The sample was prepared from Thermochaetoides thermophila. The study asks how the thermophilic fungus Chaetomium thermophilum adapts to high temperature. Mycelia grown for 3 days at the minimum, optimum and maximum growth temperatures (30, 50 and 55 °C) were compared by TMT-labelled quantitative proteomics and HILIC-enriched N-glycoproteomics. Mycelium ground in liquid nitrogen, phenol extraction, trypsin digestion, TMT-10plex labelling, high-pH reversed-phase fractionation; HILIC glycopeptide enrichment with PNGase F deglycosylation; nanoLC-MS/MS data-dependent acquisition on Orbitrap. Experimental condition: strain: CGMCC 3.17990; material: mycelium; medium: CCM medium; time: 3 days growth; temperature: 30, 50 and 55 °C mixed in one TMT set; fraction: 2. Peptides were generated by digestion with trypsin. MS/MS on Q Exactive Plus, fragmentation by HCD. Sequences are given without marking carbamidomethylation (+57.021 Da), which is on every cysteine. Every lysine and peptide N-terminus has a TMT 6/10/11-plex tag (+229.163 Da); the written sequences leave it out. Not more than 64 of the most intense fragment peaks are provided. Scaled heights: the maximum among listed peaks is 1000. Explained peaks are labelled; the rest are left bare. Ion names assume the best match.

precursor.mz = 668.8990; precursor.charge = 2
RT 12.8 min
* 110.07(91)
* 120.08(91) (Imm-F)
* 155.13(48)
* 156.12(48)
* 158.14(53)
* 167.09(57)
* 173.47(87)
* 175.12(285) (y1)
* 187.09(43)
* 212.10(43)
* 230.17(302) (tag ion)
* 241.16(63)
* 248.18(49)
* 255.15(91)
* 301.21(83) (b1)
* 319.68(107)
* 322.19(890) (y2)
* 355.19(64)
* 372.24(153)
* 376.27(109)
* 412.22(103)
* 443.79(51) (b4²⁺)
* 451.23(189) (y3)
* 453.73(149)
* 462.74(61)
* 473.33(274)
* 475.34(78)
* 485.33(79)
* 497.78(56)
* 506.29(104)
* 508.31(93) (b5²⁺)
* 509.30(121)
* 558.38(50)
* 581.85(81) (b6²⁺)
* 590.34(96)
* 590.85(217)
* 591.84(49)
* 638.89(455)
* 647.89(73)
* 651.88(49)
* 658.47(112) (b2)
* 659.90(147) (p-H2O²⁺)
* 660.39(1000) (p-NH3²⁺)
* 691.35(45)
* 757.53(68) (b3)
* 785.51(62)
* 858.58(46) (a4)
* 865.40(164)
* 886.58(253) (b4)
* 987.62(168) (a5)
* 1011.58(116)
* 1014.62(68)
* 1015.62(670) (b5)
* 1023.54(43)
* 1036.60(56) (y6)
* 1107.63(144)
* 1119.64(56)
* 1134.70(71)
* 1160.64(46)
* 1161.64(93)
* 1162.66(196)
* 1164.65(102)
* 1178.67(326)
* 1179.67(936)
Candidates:
* AKVEEFR - 99%
Monoisotopic mass: 1335.7916 Da
Precursor error: -6.1 ppm
Share of listed intensity explained: 45%
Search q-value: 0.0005
Protein: Phosphoglycerate kinase (CTHT_0037370, G0S7X8)
Residues: 145-151